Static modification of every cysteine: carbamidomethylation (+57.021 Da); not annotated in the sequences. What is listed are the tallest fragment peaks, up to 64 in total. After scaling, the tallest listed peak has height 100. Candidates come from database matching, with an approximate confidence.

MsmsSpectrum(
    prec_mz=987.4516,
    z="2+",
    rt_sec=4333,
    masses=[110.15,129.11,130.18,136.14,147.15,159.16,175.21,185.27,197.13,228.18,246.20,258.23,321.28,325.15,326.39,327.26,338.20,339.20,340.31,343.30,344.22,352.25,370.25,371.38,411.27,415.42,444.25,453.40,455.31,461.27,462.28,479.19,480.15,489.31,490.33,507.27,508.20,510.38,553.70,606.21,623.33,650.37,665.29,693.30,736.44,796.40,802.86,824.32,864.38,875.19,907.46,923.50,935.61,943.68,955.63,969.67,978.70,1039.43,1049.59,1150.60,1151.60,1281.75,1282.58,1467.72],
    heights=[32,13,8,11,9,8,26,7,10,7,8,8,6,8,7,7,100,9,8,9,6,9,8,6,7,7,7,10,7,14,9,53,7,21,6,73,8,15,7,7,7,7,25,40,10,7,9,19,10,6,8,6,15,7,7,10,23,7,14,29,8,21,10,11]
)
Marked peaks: 175.21 = y(1) | 338.20 = y(2) | 453.40 = y(3) | 510.38 = y(4) | 623.33 = y(5) | 736.44 = y(6) | 864.38 = y(7) | 935.61 = y(8) | 1049.59 = y(9) | 1150.60 = y(10) | 1281.75 = y(11) | 1467.72 = y(12) | 802.86 = y(13) 2+ | 370.25 = b(4) | 507.27 = b(5) | 693.30 = b(6) | 824.32 = b(7) | 1039.43 = b(9) | 321.28 = y(2)-NH3 | 352.25 = b(4)-H2O | 489.31 = b(5)-H2O | 907.46 = b(8)-H2O | 479.19 = a(5) | 665.29 = a(6) | 796.40 = a(7) | 978.70 = p-H2O 2+ | 110.15 = imm. H | 136.14 = imm. Y | 159.16 = imm. W | 508.20 = b(5) isotope | 1151.60 = y(10) isotope | 1282.58 = y(11) isotope
Suggested sequence: (-17.03)-QGNSHWMTNAQLLGDYR
Certainty: 99%
Formula: C85H124N26O27S | Precursor error: +1.8 ppm | Matched intensity: 72% | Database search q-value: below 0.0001 | Measured neutral mass: 1972.889 Da | Order not fixed by the main ion series: Q1-S4

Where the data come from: Species: Salmonella phage SPN3US. Sample details: material: cells; medium: M9CA medium with glucose. Digest: trypsin. Analysis was carried out on Orbitrap Fusion Lumos. Expect fragment mass errors of up to 0.5 m/z.